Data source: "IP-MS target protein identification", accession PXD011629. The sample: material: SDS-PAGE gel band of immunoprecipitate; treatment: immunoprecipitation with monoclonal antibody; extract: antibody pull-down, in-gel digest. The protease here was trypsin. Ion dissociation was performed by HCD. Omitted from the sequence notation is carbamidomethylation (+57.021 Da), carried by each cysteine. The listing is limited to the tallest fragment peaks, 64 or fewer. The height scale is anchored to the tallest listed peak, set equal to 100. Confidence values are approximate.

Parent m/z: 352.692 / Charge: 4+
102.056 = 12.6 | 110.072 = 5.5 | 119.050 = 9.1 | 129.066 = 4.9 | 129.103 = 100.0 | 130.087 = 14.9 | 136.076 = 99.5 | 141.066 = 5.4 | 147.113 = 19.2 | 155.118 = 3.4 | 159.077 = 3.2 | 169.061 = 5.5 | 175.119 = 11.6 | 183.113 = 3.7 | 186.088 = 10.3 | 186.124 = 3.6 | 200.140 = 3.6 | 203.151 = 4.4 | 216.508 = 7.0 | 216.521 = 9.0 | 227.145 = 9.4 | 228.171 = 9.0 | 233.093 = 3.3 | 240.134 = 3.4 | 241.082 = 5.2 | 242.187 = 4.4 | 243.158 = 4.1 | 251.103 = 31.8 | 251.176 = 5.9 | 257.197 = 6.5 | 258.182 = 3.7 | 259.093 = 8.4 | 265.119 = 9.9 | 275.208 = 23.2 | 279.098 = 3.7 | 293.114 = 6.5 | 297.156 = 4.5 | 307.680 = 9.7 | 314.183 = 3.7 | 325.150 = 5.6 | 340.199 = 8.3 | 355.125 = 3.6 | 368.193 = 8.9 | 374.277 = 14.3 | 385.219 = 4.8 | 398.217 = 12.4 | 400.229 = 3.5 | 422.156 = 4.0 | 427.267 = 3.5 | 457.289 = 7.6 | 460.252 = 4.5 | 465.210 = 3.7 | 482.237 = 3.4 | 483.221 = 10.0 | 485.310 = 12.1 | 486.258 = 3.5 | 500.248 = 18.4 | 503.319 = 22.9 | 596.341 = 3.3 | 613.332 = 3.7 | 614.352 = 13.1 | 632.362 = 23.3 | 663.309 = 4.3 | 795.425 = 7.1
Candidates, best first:
  LKGQADYEEVKK	99%
Modified residues: none; Explained intensity: 73%; Protein match: Homeobox protein cut-like 1 (CUX1, P39880); Residues: 345-356; Measured neutral mass: 1406.739 Da; Order not fixed by the main ion series: L1-K2, G3-Q4, A5-D6
Explained peaks:
102.056 = 12.6 "Imm-E" | 110.072 = 5.5 "none" | 119.050 = 9.1 "none" | 129.066 = 4.9 "none" | 129.103 = 100.0 "y1-H2O+" | 130.087 = 14.9 "y1-NH3+" | 136.076 = 99.5 "Imm-Y" | 141.066 = 5.4 "none" | 147.113 = 19.2 "y1+" | 155.118 = 3.4 "none" | 159.077 = 3.2 "none" | 169.061 = 5.5 "none" | 175.119 = 11.6 "none" | 183.113 = 3.7 "none" | 186.088 = 10.3 "internal GQ" | 186.124 = 3.6 "internal KG" | 200.140 = 3.6 "none" | 203.151 = 4.4 "none" | 216.508 = 7.0 "none" | 216.521 = 9.0 "none" | 227.145 = 9.4 "none" | 228.171 = 9.0 "internal VK" | 233.093 = 3.3 "none" | 240.134 = 3.4 "none" | 241.082 = 5.2 "internal EE-H2O" | 242.187 = 4.4 "b2+" | 243.158 = 4.1 "y4-H2O++" | 251.103 = 31.8 "internal DY-CO" | 251.176 = 5.9 "none" | 257.197 = 6.5 "y2-H2O+" | 258.182 = 3.7 "y2-NH3+" | 259.093 = 8.4 "internal EE" | 265.119 = 9.9 "internal YE-CO" | 275.208 = 23.2 "y2+" | 279.098 = 3.7 "internal DY" | 293.114 = 6.5 "internal YE" | 297.156 = 4.5 "none" | 307.680 = 9.7 "y5-H2O++" | 314.183 = 3.7 "internal KGQ" | 325.150 = 5.6 "none" | 340.199 = 8.3 "none" | 355.125 = 3.6 "none" | 368.193 = 8.9 "none" | 374.277 = 14.3 "y3+" | 385.219 = 4.8 "internal KGQA" | 398.217 = 12.4 "y6++" | 400.229 = 3.5 "none" | 422.156 = 4.0 "internal YEE" | 427.267 = 3.5 "b4+" | 457.289 = 7.6 "none" | 460.252 = 4.5 "none" | 465.210 = 3.7 "none" | 482.237 = 3.4 "none" | 483.221 = 10.0 "none" | 485.310 = 12.1 "y4-H2O+" | 486.258 = 3.5 "internal EEVK" | 500.248 = 18.4 "none" | 503.319 = 22.9 "y4+" | 596.341 = 3.3 "none" | 613.332 = 3.7 "b6+" | 614.352 = 13.1 "y5-H2O+" | 632.362 = 23.3 "y5+" | 663.309 = 4.3 "none" | 795.425 = 7.1 "y6+"